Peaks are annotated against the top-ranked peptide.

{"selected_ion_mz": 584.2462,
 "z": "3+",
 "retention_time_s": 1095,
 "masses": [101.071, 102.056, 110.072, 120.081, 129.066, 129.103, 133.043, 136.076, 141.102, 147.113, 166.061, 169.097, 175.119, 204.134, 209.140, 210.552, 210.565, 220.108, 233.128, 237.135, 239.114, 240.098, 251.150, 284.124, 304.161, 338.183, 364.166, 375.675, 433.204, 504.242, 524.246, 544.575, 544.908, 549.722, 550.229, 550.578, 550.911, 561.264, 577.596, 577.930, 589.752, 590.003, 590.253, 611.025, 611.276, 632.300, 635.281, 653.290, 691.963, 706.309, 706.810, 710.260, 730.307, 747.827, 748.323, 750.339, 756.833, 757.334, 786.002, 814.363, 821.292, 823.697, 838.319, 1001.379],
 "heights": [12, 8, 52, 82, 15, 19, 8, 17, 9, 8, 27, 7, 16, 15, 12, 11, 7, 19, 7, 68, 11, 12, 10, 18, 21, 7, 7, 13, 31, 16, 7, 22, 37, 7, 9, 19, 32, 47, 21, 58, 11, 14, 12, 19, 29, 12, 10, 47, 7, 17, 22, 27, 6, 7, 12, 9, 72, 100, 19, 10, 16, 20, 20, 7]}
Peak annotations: y1 +K (147.113) | y2 +G (204.134) | y3 +C[Carbamidomethyl] (364.166) | y5 +DA (550.229) | y6 +C[Carbamidomethyl] (710.260) | y7 +Q (838.319) | y8 +Y (1001.379) | y9^2 +P (549.722) | y12^2 +GEK (706.810) | y13^2 +T (757.334) | b6 (653.290) | b7^2 +P (375.675) | y1-18 (129.103) | y7-17 (821.292) | y13-18^2 (748.323) | b6-18 (635.281) | Imm-Q (101.071) | Imm-E (102.056) | Imm-H (110.072) | Imm-C(cam) (133.043) | Imm-Y (136.076)
Leading candidate: [Carbamyl]-GHTGEKPYQC[Carbamidomethyl]DAC[Carbamidomethyl]GK
Certainty: 0.99
PTMs: carbamylation on the N-terminus, carbamidomethylation on C10 and carbamidomethylation on C13
Elemental formula: C70H107N23O26S2
Calculated mass: 1749.7199 Da
Precursor mass error: -1.8 ppm
Taxon: Homo sapiens
Residues the ladder does not order: G1-H2, G4-K6, D11-A12

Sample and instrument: The specimen is from Homo sapiens. Enzymatic digestion was performed using trypsin. Fragmented using HCD.